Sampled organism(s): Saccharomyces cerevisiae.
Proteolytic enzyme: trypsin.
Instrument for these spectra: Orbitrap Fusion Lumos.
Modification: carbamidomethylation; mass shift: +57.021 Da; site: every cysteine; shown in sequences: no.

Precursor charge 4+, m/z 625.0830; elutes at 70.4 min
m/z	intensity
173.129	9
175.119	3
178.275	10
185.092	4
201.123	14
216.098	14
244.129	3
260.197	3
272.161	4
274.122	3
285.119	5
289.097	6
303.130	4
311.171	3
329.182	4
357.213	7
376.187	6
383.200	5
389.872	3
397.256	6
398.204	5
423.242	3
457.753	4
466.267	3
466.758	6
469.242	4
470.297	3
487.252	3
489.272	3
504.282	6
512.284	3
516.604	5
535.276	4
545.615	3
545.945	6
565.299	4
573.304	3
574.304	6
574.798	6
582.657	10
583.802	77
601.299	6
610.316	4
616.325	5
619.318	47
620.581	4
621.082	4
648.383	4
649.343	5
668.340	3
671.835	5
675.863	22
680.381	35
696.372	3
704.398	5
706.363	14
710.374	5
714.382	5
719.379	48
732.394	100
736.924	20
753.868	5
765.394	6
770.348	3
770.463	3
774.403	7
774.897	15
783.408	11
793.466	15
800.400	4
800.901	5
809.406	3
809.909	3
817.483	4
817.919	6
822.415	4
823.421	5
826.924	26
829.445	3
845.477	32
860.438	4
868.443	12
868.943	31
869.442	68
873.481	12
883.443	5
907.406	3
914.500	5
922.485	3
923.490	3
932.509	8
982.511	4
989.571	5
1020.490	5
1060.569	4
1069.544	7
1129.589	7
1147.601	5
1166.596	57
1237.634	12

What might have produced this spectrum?
KDIFDILSQSLAPSIYGHDHIK
Match confidence: firm, 99%

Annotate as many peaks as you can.
260.20 y2
397.26 y3
512.28 y4
649.34 y5
706.36 y6
982.51 y8
1069.54 y9
535.28 y9^2
1166.60 y10
583.80 y10^2
1237.63 y11
675.86 y12^2
719.38 y13^2
783.41 y14^2
826.92 y15^2
244.13 b2
357.21 b3
504.28 b4
732.39 b6
845.48 b7
423.24 b7^2
932.51 b8
466.76 b8^2
1060.57 b9
1147.60 b10
574.30 b10^2
574.80 y10-H2O^2
610.32 y11-H2O^2
710.37 y13-H2O^2
774.40 y14-H2O^2
774.90 y14-NH3^2
817.92 y15-H2O^2
487.25 b4-NH3
601.30 b5-H2O
914.50 b8-H2O
457.75 b8-H2O^2
1129.59 b10-H2O
565.30 b10-H2O^2
704.40 a6
817.48 a7
620.58 parent-H2O^4
173.13 int(LS-CO)
185.09 int(PS)
201.12 int(LS)
216.10 int(SQ)
272.16 int(SLA)
285.12 int(SQS-H2O)
303.13 int(SQS)
311.17 int(LSQ-H2O)
329.18 int(LSQ)
376.19 int(DIF)
489.27 int(IFDI)

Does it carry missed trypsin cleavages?
1 left uncut: after K1.

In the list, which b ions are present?
b2, b3, b4, b6, b7, b8, b9 and b10.